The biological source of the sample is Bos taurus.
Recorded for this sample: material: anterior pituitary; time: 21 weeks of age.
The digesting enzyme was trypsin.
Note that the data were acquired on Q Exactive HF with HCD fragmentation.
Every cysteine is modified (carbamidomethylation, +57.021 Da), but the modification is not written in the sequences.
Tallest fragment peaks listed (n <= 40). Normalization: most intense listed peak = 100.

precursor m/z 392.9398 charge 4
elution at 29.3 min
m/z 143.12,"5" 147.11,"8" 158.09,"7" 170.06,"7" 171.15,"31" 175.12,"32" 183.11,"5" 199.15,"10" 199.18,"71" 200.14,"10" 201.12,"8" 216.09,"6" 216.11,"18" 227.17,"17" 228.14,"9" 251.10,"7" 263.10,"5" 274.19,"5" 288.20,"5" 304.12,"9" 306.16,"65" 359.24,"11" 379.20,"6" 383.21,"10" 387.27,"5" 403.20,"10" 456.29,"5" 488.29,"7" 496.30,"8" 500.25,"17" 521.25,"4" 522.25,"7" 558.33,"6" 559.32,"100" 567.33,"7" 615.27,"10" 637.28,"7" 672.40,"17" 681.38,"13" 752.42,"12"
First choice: LKDYEDLRDDMR 90%
Modified residues: none
Calculated monoisotopic mass: 1567.7301 Da
Matched intensity: 19%
Precursor neutral mass: 1567.730 Da
Stretches of unproven order: L1-D6, L7-D10
Peak labels: y1-NH3 158.09 | y1 175.12 | y2 306.16 | y6++ 403.20
Likely interfering peptide: VVAGVANALAHR [z=3] - y3 383.21 | y4 496.30 | y5 567.33 | y6 681.38 | y7 752.42